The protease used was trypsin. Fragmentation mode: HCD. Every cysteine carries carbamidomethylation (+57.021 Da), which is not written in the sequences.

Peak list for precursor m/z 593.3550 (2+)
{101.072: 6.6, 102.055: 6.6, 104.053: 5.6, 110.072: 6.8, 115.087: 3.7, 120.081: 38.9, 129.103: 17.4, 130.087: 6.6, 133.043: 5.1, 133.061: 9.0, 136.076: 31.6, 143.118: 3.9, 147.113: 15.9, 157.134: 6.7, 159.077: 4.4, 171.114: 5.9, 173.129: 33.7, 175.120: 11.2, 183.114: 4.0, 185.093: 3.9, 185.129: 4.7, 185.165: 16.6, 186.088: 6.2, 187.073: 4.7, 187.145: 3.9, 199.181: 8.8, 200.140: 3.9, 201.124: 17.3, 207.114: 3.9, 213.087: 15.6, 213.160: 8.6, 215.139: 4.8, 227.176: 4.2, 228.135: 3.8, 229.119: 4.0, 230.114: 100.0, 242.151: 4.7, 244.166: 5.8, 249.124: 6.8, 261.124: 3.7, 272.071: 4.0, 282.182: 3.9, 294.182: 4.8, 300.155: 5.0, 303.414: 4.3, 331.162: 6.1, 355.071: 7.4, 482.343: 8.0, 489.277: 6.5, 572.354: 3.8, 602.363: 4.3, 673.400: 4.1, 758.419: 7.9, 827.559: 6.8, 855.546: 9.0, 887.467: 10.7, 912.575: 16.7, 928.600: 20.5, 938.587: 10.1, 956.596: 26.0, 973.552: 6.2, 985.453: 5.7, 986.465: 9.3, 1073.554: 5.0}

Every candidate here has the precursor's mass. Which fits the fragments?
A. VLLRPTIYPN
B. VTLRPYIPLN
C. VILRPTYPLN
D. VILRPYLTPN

D = VILRPYLTPN. Matched b and y ions per candidate: 6 for A, 2 for B, 4 for C and 8 for D.

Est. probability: 99%
Ion assignments:
133.06 y1
230.11 y2
331.16 y3
973.55 y8
213.16 b2
482.34 b4
855.55 b7
956.60 b8
213.09 y2-NH3
938.59 b8-H2O
185.17 a2
928.60 a8
136.08 imm. Y